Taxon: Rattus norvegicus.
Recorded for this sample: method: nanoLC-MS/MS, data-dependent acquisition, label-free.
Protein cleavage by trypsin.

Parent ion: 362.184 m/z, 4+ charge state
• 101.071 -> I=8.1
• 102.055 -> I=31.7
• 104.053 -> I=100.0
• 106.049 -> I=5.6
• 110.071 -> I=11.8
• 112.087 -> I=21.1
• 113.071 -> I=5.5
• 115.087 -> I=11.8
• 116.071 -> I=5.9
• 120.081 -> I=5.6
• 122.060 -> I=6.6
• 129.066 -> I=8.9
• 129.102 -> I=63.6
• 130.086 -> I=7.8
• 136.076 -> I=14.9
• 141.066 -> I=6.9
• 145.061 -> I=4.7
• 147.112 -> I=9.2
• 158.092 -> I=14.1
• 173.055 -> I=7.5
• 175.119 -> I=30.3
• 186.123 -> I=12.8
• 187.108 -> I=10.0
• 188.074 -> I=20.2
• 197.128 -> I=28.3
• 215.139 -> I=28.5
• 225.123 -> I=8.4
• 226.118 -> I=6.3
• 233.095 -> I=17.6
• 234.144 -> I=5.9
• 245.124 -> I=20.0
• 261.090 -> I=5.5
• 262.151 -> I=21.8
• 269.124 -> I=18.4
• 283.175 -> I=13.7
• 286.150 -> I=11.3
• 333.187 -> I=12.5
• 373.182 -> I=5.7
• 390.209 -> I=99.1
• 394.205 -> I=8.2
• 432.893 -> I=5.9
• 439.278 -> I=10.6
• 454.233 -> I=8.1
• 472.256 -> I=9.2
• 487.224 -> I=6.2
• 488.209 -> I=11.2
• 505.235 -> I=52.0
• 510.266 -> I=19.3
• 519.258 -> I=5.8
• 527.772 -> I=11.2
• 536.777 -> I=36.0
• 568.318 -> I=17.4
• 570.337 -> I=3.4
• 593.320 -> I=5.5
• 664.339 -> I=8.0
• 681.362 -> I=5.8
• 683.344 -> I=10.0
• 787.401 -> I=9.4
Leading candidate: MELERPGKDGASR
Certainty: almost certain, 99%
Chemical formula: C58H100N20O21S; Calculated mass: 1444.7093 Da; Matched intensity: 62%; Bond coverage: 9 of 12; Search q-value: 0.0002; Precursor neutral mass: 1444.707 Da; Order not fixed by the main ion series: M1-E2, P6-K8
Matched peaks:
* 175.12 = y1
* 262.15 = y2
* 333.19 = y3
* 390.21 = y4
* 505.24 = y5
* 787.40 = y8
* 394.21 = y8++
* 472.26 = y9++
* 536.78 = y10++
* 593.32 = y11++
* 261.09 = b2
* 158.09 = y1-NH3
* 245.12 = y2-NH3
* 373.18 = y4-NH3
* 487.22 = y5-H2O
* 488.21 = y5-NH3
* 527.77 = y10-H2O++
* 233.10 = a2
* 101.07 = internal GA-CO
* 129.07 = internal GA
* 145.06 = internal DG-CO
* 173.06 = internal DG
* 186.12 = internal GK
* 283.18 = internal PGK
* 286.15 = internal ER
* 439.28 = internal RPGK
* 102.06 = E immonium
* 104.05 = M immonium
* 112.09 = R-NH3 immonium